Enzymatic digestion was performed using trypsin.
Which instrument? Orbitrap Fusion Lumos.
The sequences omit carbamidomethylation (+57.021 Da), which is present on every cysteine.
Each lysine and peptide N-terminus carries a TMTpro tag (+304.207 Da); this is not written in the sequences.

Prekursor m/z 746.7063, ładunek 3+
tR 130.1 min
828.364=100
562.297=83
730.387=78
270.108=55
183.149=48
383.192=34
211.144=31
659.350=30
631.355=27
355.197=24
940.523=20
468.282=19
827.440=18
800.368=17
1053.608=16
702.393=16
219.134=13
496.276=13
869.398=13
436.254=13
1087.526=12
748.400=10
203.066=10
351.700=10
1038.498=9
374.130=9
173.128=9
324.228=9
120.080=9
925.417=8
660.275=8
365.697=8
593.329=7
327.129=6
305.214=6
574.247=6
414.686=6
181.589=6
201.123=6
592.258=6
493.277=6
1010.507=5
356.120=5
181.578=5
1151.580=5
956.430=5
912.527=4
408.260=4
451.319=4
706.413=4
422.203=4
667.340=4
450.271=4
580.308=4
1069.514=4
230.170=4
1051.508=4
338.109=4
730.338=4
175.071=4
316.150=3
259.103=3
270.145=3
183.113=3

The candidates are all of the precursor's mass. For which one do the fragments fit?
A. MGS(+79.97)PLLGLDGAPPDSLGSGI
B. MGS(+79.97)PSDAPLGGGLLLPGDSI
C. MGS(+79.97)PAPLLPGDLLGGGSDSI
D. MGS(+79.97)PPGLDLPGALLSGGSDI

Answer: C
Matches (b and y ions) = 3 for A, 4 for B, 10 for C and 3 for D.

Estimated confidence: near certain
Peak labels:
b5 828.364
b3-98 562.297
b5-98 730.387
internal PGD 270.108
internal PL-28 183.149
internal LPGD 383.192
internal PL 211.144
b4-98 659.350
b7-98 940.523
b6-98 827.440
a5 800.368
b8-98 1053.608
y2 219.134
internal PGDLL 496.276
b1 436.254
y12 1087.526
internal SD 203.066
b7 1038.498
internal PLL 324.228
b6 925.417
b3 660.275
internal PLLPGD 593.329
tag ion 305.214
y7-18 574.247
y2-18 201.123
y7 592.258
b2 493.277
a7 1010.507
b8 1151.580
a1 408.260
y12-18 1069.514
internal SD-28 175.071
y3-18 316.150
internal GGGS 259.103